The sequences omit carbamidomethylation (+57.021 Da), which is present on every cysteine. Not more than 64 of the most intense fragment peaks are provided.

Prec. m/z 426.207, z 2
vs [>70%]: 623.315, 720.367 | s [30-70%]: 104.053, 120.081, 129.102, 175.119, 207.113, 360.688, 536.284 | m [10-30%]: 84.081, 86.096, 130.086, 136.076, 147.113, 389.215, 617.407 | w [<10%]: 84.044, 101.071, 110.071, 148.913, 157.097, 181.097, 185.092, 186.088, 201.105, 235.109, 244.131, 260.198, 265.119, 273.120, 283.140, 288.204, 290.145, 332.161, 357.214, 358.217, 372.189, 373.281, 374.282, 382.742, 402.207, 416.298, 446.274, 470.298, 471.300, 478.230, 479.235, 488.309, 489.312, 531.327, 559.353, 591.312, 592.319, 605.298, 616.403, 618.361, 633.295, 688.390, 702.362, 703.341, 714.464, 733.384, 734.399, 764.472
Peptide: MPSFVDR (secure)
Modifications: none; Calculated mass: 850.4007 Da; Bond coverage: 6 of 6; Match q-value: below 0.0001
Explained peaks:
175.119  y1 +R
290.145  y2 +D
389.215  y3 +V
536.284  y4 +F
623.315  y5 +S
720.367  y6 +P
360.688  y6^2
273.120  y2-17
372.189  y3-17
702.362  y6-18
703.341  y6-17
201.105  a2
157.097  int(PS-28)
185.092  int(PS)
332.161  int(PSF)
104.053  imm(M)
120.081  imm(F)
Likely interfering peptide: SFKDLLK (2+, m/z 425.76): y1 147.113, b2 235.109, y2 260.198, y3 373.281, b4 478.230, y4 488.309, b5 591.312, y5 616.403

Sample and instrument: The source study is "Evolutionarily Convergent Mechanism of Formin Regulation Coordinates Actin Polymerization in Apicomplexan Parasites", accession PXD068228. The origin of the sample is Toxoplasma gondii ME49. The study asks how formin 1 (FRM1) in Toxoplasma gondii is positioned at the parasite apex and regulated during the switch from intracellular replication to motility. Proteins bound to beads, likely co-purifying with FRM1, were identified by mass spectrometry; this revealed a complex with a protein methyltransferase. Experimental condition: strain: ME49; extract: in-gel tryptic digest. The proteins were cleaved with trypsin. Instrument | Orbitrap Eclipse.